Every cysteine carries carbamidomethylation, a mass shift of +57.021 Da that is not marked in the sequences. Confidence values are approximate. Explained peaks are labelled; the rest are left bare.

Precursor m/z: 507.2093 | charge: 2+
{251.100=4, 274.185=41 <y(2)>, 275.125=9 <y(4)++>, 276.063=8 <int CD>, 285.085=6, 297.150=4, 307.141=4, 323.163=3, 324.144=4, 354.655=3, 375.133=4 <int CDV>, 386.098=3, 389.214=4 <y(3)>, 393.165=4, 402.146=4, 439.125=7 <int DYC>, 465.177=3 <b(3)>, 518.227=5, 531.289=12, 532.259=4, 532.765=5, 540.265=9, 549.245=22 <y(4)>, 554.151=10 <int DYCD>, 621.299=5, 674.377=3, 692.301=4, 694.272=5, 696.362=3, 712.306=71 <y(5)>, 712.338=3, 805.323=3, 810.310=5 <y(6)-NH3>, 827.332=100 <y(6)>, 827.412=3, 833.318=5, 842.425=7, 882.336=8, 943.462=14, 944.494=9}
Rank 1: WDYCDVR
Estimated probability: 0.99
Modifications: only the fixed ones; Elemental formula: C44H60N12O14S; Theoretical neutral mass: 1012.4073 Da; Error: -3.2 ppm; Intensity explained: 65%; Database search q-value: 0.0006; Neutral mass: 1012.404 Da; Order taken from the database: V6-R7

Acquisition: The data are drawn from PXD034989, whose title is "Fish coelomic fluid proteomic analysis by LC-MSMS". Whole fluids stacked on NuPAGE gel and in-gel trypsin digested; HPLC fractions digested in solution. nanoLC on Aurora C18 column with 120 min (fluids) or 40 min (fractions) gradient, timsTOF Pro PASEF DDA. Proteins were proteolysed with trypsin. The peptides were measured on timsTOF Pro.